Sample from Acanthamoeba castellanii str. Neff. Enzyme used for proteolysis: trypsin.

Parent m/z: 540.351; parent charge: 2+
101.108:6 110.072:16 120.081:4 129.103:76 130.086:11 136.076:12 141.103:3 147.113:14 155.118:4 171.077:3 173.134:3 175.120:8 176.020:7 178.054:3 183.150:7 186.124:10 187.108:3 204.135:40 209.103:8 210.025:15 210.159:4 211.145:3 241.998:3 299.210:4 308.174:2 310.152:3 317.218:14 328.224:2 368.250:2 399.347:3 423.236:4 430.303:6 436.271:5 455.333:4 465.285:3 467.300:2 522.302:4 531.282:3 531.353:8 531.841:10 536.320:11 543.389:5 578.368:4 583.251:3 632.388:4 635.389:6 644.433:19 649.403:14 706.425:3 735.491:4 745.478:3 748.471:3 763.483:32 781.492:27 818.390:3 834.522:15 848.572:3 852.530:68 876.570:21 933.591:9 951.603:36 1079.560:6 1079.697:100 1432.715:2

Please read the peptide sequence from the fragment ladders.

The precursor appears at m/z 540.351 with charge 2+; its neutral mass is 1078.687 Da.

Reading from the C-terminal end, the y series starts at water plus a proton (19.018):
y1 147.113: +128.095 = K
y2 204.135: +57.022 = G
y3 317.218: +113.083 = L/I
y4 430.303: +113.085 = L/I
y5 543.389: +113.086 = L/I
y6 644.433: +101.044 = T
y7 781.492: +137.059 = H
y8 852.530: +71.038 = A
y9 951.603: +99.073 = V
Delta (MH+ - last y): 128.09 = K

b ladder as read from the N-terminus, with a proton (1.007) as the base:
b(n) 299.210: +298.203 = a gap that this step does not resolve
b(n) 436.271: +137.061 = H
b(n) 763.483: +327.212 = a gap that this step does not resolve
b(n) 876.570: +113.087 = L/I
b(n) 933.591: +57.021 = G
Difference between MH+ less water and the last b ion: 128.09 = K

Assigned peptide KVAHTLLLGK, theoretical mass 1078.686 Da. The steps do not tell L from I, so the letters chosen there are not shown by the ladders.

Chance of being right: 99%
Assigned peaks: 101.108 (a1) | 110.072 (immonium H) | 129.103 (y1-H2O) | 130.086 (y1-NH3) | 147.113 (y1) | 186.124 (y2-H2O) | 187.108 (y2-NH3) | 204.135 (y2) | 209.103 (int. AH) | 210.159 (b2-H2O) | 211.145 (b2-NH3) | 299.210 (b3) | 308.174 (int. VAH) | 310.152 (int. AHT) | 317.218 (y3) | 328.224 (int. TLL) | 423.236 (int. AHTL) | 430.303 (y4) | 436.271 (b4) | 465.285 (int. HTLL) | 467.300 (b9^2) | 531.353 (precursor-H2O^2) | 531.841 (precursor-NH3^2) | 543.389 (y5) | 632.388 (b6-H2O) | 644.433 (y6) | 735.491 (a7) | 745.478 (b7-H2O) | 763.483 (b7) | 781.492 (y7) | 834.522 (y8-H2O) | 848.572 (a8) | 852.530 (y8) | 876.570 (b8) | 933.591 (b9) | 951.603 (y9) | 1079.697 (precursor)